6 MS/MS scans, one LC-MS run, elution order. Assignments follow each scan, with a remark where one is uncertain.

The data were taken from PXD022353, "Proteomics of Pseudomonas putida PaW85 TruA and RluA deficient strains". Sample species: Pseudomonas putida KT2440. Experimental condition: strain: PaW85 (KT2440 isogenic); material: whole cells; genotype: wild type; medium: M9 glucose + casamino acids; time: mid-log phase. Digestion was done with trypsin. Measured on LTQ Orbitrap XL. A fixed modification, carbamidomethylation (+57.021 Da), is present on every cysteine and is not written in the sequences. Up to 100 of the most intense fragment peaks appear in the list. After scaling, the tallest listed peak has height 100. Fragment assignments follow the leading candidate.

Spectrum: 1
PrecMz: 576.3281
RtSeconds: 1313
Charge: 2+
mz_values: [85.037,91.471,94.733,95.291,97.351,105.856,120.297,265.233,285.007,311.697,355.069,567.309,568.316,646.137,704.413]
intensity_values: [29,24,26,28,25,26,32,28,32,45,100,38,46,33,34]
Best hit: none found

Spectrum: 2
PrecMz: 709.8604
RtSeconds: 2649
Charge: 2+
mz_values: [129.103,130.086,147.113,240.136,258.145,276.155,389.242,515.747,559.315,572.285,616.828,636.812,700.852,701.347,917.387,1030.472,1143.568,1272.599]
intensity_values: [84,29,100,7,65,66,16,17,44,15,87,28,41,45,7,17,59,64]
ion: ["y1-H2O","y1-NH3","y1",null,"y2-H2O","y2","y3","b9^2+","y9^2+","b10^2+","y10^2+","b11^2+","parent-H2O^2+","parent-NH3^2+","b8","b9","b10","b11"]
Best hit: ADDKDRSELLEK (prob. 90%)
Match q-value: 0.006; Source protein: Nuclease SbcCD subunit C (sbcC, Q88LB1)

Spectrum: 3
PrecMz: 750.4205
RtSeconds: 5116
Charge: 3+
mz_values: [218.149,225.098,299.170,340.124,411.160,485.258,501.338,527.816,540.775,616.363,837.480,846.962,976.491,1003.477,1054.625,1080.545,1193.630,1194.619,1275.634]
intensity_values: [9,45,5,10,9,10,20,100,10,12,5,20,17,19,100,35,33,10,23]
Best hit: not identified

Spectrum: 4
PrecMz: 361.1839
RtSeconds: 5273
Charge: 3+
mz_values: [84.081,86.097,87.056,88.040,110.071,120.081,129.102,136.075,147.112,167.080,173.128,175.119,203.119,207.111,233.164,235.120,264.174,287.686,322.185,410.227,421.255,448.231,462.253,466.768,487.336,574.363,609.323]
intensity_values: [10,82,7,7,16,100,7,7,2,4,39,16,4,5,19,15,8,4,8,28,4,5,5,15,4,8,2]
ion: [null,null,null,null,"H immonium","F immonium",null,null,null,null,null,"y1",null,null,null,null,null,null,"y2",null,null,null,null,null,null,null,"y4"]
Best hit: SHFTRMFR (prob. 30%)

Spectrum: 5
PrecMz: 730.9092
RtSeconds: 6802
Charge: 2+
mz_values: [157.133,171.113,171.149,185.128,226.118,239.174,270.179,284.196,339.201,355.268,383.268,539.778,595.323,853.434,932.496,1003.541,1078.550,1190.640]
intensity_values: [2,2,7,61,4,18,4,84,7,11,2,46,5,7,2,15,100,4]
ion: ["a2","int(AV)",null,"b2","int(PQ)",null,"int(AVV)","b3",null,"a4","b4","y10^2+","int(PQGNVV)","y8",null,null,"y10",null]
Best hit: IAVVPQGNVVSSYK (prob. 80%)

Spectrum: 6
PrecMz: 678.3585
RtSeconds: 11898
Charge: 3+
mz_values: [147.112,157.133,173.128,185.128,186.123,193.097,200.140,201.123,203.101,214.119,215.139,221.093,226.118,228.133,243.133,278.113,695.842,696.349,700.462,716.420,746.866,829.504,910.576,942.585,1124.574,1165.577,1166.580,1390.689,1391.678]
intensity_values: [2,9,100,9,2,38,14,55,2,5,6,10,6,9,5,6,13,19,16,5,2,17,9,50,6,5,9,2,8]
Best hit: unidentified